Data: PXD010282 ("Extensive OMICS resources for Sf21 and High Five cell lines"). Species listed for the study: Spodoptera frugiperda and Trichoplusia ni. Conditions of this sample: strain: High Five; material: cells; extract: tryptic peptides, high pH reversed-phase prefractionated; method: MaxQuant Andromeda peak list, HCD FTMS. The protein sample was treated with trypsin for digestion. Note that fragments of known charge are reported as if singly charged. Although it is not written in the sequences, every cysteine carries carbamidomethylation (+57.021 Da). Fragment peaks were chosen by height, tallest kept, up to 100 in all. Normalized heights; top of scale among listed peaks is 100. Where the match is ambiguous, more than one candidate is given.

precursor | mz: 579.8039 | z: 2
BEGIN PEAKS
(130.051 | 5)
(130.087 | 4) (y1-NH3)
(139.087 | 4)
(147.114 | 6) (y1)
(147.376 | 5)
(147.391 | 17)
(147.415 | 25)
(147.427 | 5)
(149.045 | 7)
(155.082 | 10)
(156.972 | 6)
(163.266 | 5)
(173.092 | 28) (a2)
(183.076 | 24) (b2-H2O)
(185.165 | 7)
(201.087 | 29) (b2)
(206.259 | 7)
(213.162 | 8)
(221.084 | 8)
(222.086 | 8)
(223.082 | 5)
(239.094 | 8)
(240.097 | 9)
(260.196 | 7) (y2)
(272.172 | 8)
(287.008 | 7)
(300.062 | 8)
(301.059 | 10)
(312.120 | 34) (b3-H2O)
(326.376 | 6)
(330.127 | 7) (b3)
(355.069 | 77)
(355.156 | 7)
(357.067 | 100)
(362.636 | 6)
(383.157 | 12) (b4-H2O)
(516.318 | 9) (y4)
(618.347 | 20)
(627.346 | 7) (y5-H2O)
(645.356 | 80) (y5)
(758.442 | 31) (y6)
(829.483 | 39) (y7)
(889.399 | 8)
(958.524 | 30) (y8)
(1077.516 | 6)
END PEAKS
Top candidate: EAEAIEQQIK (confident, 99%)
Modified residues: none; Calculated monoisotopic mass: 1157.5928 Da; Share of listed intensity explained: 46%; Bond coverage: 7 of 9; Protein match: Far upstream element-binding protein 3 isoform X1 (LOC113494229, A0A7E5VJ04); Measured neutral mass: 1157.593 Da